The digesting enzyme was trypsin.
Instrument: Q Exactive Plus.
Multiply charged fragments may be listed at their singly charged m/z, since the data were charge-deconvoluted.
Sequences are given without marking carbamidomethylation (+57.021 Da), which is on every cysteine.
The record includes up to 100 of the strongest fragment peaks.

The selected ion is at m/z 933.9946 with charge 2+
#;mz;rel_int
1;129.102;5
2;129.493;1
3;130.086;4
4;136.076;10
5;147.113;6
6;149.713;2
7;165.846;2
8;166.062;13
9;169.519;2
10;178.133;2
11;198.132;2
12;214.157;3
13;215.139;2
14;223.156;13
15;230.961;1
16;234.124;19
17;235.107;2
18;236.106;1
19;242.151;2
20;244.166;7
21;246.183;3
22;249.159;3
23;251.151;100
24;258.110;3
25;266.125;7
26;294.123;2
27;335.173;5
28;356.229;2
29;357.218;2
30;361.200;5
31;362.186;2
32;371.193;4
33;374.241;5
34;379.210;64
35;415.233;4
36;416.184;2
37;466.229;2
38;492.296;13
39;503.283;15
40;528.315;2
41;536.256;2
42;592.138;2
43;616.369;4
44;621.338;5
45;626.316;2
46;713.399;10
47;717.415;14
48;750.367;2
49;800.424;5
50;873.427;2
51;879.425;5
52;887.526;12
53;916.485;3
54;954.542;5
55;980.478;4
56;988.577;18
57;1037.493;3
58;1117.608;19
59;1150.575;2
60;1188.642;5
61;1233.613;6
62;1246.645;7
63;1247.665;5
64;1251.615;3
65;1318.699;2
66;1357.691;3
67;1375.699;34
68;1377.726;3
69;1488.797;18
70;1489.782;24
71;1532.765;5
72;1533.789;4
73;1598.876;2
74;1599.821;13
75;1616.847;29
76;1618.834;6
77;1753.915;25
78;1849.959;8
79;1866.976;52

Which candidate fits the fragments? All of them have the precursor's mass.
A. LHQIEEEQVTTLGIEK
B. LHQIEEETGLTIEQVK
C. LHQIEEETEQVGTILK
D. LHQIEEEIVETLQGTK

The peptide is LHQIEEETGLTIEQVK (B).

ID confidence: 99%
Explained peaks: {"147.113": "y1", "246.183": "y2", "374.241": "y3", "503.283": "y4", "616.369": "y5", "717.415": "y6", "887.526": "y8", "988.577": "y9", "1117.608": "y10", "1246.645": "y11", "1375.699": "y12", "1488.797": "y13", "1616.847": "y14", "1753.915": "y15", "251.151": "b2", "379.210": "b3", "492.296": "b4", "621.338": "b5", "750.367": "b6", "879.425": "b7", "980.478": "b8", "1037.493": "b9", "1150.575": "b10", "1251.615": "b11", "626.316": "b11^2+", "129.102": "y1-H2O", "130.086": "y1-NH3", "356.229": "y3-H2O", "357.218": "y3-NH3", "1357.691": "y12-H2O", "1599.821": "y14-NH3", "800.424": "y14-NH3^2+", "361.200": "b3-H2O", "362.186": "b3-NH3", "1233.613": "b11-H2O", "223.156": "a2", "1866.976": "precursor", "214.157": "internal QI-CO", "215.139": "internal LT", "242.151": "internal QI", "258.110": "internal EQ", "266.125": "internal HQ", "371.193": "internal QIE", "1247.665": "y11 M+1", "1489.782": "y13 M+1"}